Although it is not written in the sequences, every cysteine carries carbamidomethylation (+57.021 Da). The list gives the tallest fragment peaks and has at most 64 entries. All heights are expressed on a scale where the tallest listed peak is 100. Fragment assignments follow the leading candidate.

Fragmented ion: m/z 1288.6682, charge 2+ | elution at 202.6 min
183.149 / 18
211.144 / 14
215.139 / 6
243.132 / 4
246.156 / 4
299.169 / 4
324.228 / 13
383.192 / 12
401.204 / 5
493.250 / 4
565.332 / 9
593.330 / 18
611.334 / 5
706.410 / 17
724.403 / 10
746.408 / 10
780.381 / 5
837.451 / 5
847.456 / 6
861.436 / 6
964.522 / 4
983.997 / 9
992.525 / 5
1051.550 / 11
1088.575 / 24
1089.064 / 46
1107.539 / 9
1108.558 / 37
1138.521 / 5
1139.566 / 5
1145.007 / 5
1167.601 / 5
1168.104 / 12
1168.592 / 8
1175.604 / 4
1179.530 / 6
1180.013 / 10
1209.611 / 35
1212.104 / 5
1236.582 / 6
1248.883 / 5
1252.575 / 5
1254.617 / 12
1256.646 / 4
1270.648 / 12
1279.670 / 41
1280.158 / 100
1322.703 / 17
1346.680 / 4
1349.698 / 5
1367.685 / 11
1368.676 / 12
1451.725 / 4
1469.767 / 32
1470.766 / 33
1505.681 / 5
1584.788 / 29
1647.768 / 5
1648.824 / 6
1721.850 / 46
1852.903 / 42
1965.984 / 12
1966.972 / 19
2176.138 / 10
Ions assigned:
246.156	y2
746.408	y7
847.456	y8
1051.550	y10
1108.558	y11
1209.611	y12
1322.703	y13
1469.767	y14
1584.788	y15
1721.850	y16
861.436	y16++
1852.903	y17
1965.984	y18
2176.138	y20
1088.575	y20++
1167.601	y22++
243.132	b2
401.204	b4
611.334	b6
992.525	b9
1107.539	b10
1254.617	b11
1367.685	b12
383.192	b4-H2O
593.330	b6-H2O
706.410	b7-H2O
837.451	b8-H2O
1349.698	b12-H2O
215.139	a2
964.522	a9
1279.670	precursor-H2O++
1280.158	precursor-NH3++
183.149	internal-PI-CO
211.144	internal-PI
324.228	internal-PII
1168.104	y22++ isotope
1470.766	y14 isotope
1966.972	y18 isotope
Assignment: EIGTPIIMHDFLTGGFTANTTLAR, probability 99%
Mods: none | Molecular formula: C115H182N30O35S | Calculated mass: 2575.3105 Da | Mass error: +4.4 ppm | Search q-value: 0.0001 | Neutral mass: 2575.322 Da | Stretches of unproven order: E1-I2, G3-T4, P5-I6, G15-F16, A18-L22, A23-R24

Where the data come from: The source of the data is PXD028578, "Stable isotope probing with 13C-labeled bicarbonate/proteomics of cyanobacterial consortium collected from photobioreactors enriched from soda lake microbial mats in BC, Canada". Cleaved with trypsin. Note that the data were acquired on Q Exactive with HCD fragmentation.